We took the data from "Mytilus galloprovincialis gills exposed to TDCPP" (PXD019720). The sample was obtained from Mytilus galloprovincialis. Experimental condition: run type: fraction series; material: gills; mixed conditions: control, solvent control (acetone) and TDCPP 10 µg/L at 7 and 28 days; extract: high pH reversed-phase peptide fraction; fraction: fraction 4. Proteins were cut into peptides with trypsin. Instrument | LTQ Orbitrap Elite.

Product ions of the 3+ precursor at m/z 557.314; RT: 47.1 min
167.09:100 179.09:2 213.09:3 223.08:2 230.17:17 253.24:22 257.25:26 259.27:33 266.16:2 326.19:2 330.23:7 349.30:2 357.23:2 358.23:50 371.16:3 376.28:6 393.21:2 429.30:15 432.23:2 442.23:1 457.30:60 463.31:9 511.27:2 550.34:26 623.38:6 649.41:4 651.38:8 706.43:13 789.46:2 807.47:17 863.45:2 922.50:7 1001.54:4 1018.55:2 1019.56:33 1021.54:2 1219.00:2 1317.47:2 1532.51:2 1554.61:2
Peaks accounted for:
376.28 → y1 +K[+229.1629]
463.31 → y2 +S
550.34 → y3 +S
649.41 → y4 +V
706.43 → y5 +G
807.47 → y6 +T
922.50 → y7 +D
1019.56 → y8 +P
358.23 → b1 +[+229.1629]-Q
457.30 → b2 +V
651.38 → b3 +H[+57.0215]
326.19 → b3++
863.45 → b5 +PD
432.23 → b5++
511.27 → b7++ +TG
789.46 → y6-H2O
1001.54 → y8-H2O
330.23 → a1
429.30 → a2
623.38 → a3
213.09 → PD internal
371.16 → PDTG internal
230.17 → tag ion
Plausible peptides:
1) [+229.1629]-QVH[+57.0215]PDTGVSSK[+229.1629]	probable
PTMs: a TMT 6/10/11-plex tag on the N-terminus, carbamidomethylation on H3 and a TMT 6/10/11-plex tag on K11 | Formula: C66[13C]8H122N18[15N]2O23 | Calculated mass: 1668.9201 Da | Matched intensity: 59% | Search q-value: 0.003 | Observed mass: 1668.920 Da | Order not fixed by the main ion series: none